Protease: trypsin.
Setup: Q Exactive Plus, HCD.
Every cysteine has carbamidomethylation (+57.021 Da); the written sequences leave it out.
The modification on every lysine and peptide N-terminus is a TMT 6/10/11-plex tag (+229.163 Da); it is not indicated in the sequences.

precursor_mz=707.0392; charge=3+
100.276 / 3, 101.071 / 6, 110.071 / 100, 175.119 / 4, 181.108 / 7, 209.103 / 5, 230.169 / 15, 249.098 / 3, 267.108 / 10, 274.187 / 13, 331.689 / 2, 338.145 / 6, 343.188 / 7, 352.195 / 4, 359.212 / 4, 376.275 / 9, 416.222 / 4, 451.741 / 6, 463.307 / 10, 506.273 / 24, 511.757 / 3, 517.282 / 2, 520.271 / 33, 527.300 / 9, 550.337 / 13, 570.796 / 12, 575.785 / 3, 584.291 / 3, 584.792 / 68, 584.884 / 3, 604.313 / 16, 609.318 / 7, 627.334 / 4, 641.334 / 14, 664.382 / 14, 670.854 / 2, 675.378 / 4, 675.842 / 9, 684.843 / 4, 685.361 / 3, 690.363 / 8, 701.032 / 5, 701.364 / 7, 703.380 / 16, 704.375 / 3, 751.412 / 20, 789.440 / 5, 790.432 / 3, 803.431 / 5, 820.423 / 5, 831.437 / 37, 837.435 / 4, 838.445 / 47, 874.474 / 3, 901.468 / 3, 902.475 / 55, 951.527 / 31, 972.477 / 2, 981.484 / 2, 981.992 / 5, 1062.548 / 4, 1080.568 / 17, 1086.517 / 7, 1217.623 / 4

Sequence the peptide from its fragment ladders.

At charge 3+, a precursor m/z of 707.0392 gives a neutral mass of 2118.096 Da.

y ladder, read from the C-terminal end, beginning with water plus a proton (19.018):
y1 376.275: +357.257 = K(+229.16)
y2 463.307: +87.032 = S
y3 550.337: +87.030 = S
y4 664.382: +114.045 = N
y5 751.412: +87.030 = S
y6 838.445: +87.033 = S
y7 951.527: +113.082 = L/I
y8 1080.568: +129.041 = E
y9 1217.623: +137.055 = H
End of the y ladder to MH+: 901.48 = an open gap

Starting from a proton (1.007), the b series reads from the N-terminus:
b1 359.212: +358.205 = E with the terminal +229.16
b3 517.282: +158.070 = a gap consistent with A + S, or G + T
b4 604.313: +87.031 = S
b5 703.380: +99.067 = V
b6 831.437: +128.057 = Q
b7 902.475: +71.038 = A

From these steps alone: E(158.070 Da)SVQAHELSSNSSK. Each L may be isoleucine.

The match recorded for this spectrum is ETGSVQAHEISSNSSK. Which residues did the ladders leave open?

158.070: TG, 158.069 by calculation
Total: 2118.096 Da calculated, 2118.096 Da from the precursor.

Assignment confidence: 99%
Fragment annotation:
110.071,immonium H
584.792,b9(2+)
902.475,b7
838.445,y6
831.437,b6
520.271,b8(2+)
951.527,y7
751.412,y5
1080.568,y8
703.380,b5
604.313,b4
230.169,tag ion
641.334,b10(2+)
664.382,y4
550.337,y3
267.108,int(HE)
463.307,y2
376.275,y1
675.842,b11-18(2+)
609.318,y9(2+)
181.108,int(AH-28)
701.364,precursor-17(3+)
101.071,immonium Q
338.145,int(AHE)
209.103,int(AH)
701.032,precursor-18(3+)
684.843,b11(2+)
1217.623,y9
359.212,b1
575.785,b9-18(2+)
511.757,b8-17(2+)
249.098,int(HE-18)
517.282,b3